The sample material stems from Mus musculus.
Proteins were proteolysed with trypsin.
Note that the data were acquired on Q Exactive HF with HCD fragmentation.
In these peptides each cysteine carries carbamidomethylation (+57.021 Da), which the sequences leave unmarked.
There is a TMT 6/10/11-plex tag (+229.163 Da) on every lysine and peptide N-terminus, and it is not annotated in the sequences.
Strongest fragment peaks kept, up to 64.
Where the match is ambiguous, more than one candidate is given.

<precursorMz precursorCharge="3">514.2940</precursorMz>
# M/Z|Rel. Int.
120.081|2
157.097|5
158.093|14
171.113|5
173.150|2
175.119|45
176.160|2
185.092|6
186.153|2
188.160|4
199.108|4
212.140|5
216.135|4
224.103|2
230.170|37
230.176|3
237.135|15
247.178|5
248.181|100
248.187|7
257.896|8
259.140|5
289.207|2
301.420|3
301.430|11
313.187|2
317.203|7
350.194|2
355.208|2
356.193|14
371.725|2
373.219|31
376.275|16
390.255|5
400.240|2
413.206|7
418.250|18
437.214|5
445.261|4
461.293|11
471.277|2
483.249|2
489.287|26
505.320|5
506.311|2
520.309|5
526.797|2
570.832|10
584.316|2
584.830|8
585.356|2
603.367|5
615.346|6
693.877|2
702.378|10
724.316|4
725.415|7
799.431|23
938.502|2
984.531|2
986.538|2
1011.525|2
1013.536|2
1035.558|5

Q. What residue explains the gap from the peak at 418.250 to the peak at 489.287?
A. The gap equals 71.037 and corresponds to alanine (A), which has a residue mass of 71.037.

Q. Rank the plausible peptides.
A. STAPRPSLEPTR - high, 99%

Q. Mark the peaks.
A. 157.097 -> int PS-CO, 158.093 -> y1-NH3, 171.113 -> int PT-CO, 175.119 -> y1, 185.092 -> int PS, 199.108 -> int PT, 230.170 -> cleaved tag, 259.140 -> y2-NH3, 289.207 -> a1, 317.203 -> b1, 355.208 -> y3-H2O, 356.193 -> y3-NH3, 371.725 -> b5++, 373.219 -> y3, 390.255 -> a2, 400.240 -> b2-H2O, 418.250 -> b2, 461.293 -> a3, 471.277 -> b3-H2O, 489.287 -> b3, 520.309 -> b8++, 526.797 -> y9++, 584.830 -> b9++, 615.346 -> y5, 702.378 -> y6, 725.415 -> b5-NH3, 799.431 -> y7, 938.502 -> y8-NH3, 1035.558 -> y9-NH3

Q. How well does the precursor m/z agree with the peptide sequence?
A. Referenced to the computed m/z of 514.2930, the error is +1.9 ppm.